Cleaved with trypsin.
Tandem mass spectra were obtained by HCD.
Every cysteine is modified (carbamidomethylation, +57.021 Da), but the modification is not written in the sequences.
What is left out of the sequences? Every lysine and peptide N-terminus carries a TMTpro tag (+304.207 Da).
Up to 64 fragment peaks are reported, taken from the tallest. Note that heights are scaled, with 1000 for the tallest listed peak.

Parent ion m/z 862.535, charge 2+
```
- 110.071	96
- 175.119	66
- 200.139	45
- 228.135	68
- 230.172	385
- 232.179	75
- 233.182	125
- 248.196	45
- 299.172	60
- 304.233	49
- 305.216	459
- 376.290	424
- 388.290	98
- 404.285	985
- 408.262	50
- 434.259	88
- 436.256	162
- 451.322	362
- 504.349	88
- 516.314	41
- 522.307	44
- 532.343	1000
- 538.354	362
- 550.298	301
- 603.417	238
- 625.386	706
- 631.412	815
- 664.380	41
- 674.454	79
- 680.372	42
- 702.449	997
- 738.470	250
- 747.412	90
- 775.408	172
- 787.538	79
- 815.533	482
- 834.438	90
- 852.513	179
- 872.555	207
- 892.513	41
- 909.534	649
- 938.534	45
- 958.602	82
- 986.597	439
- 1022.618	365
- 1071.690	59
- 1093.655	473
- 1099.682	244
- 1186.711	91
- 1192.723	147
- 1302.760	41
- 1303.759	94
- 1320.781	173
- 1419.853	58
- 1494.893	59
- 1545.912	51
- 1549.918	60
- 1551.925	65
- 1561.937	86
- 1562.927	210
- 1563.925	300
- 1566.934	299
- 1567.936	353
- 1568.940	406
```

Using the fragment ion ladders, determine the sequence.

With a charge of 2+, the precursor at m/z 862.535 amounts to 1723.055 Da as a neutral molecule.

From a start of water plus a proton (19.018), the y ions read from the C-terminal end:
y1 451.322: +432.304 = K(+304.21)
y2 538.354: +87.032 = S
y3 625.386: +87.032 = S
y4 738.470: +113.084 = L/I
y5 852.513: +114.043 = N
y6 909.534: +57.021 = G
y7 1022.618: +113.084 = L/I
y8 1093.655: +71.037 = A
y9 1192.723: +99.068 = V
y10 1320.781: +128.058 = Q
Beyond the last y ion, up to the whole peptide (MH+): 403.28 = V with the terminal +304.21

b series | from N-terminus | start H+ (1.007):
b1 404.285: +403.278 = V with the terminal +304.21
b2 532.343: +128.058 = Q
b3 631.412: +99.069 = V
b4 702.449: +71.037 = A
b5 815.533: +113.084 = L/I
b6 872.555: +57.022 = G
b7 986.597: +114.042 = N
b8 1099.682: +113.085 = L/I
b9 1186.711: +87.029 = S
Step from the final b ion to the whole peptide (MH+ - H2O): 519.34 = possibly K(+304.21) + S (order not shown)

The peptide in the match is VQVALGNISSK, at 1723.049 Da by calculation. The masses do not tell L from I, so that choice is not read from the ladders.

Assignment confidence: 0.99
Peaks accounted for: 532.34 b2 | 702.45 b4 | 404.29 b1 | 631.41 b3 | 625.39 y3 | 909.53 y6 | 815.53 b5 | 1093.66 y8 | 305.22 cleaved tag | 986.60 b7 | 376.29 a1 | 1022.62 y7 | 538.35 y2 | 451.32 y1 | 738.47 y4 | 1099.68 b8 | 603.42 a3 | 872.56 b6 | 852.51 y5 | 1320.78 y10 | 1192.72 y9 | 1303.76 y10-17 | 1186.71 b9 | 504.35 a2 | 958.60 a7 | 787.54 a5 | 674.45 a4 | 228.14 QV internal | 299.17 QVA internal | 1071.69 a8 | 200.14 QV-28 internal | 892.51 y6-17